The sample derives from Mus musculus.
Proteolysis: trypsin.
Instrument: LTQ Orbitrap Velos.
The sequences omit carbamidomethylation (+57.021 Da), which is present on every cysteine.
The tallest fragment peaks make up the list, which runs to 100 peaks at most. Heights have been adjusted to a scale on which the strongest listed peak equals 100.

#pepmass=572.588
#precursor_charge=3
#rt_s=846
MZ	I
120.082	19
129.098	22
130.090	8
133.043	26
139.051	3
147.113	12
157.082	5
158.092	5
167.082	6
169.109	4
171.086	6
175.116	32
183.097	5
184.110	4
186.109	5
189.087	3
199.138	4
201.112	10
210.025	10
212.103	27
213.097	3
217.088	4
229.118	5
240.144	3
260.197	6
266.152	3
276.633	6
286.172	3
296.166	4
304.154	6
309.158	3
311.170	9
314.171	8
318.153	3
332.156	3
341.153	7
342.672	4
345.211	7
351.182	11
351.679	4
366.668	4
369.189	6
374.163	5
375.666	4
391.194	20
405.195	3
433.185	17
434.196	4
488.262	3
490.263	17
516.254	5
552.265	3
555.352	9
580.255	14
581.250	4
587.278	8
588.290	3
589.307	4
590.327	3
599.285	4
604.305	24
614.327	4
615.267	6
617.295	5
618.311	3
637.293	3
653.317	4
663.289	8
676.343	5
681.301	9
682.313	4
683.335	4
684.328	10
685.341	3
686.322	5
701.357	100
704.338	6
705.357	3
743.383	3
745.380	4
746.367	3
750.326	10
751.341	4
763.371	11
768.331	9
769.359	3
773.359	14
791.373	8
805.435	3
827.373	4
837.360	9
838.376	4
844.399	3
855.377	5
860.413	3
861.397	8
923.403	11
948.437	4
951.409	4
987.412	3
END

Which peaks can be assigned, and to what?
175.116  y1
391.194  y3
490.263  y4
604.305  y5
701.357  y6
351.182  y6(2+)
861.397  y7
433.185  b3
580.255  b4
681.301  b5
341.153  b5(2+)
768.331  b6
855.377  b7
663.289  b11(2+)
158.092  y1-NH3
374.163  y3-NH3
587.278  y5-NH3
684.328  y6-NH3
342.672  y6-NH3(2+)
240.144  b2-CH4SO
369.189  b3-CH4SO
516.254  b4-CH4SO
704.338  b6-CH4SO
750.326  b6-H2O
375.666  b6-H2O(2+)
791.373  b7-CH4SO
837.360  b7-H2O
405.195  a3
827.373  a7
184.110  int PN-CO
189.087  int TS
212.103  int PN
311.170  int PNV
120.082  imm(F)
133.043  imm(C(cam))

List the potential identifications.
{"RM[Oxidation]EFTSSCPNVSER": 0.99}

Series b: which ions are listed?
b3, b4, b5, b6, b7 and b11.

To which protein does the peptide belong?
Beta-crystallin A1 (Cryba1, P02525), residues 28 to 41.

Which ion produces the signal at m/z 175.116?
The signal at m/z 175.116 corresponds to y1, namely the last residue (R), charge 1+.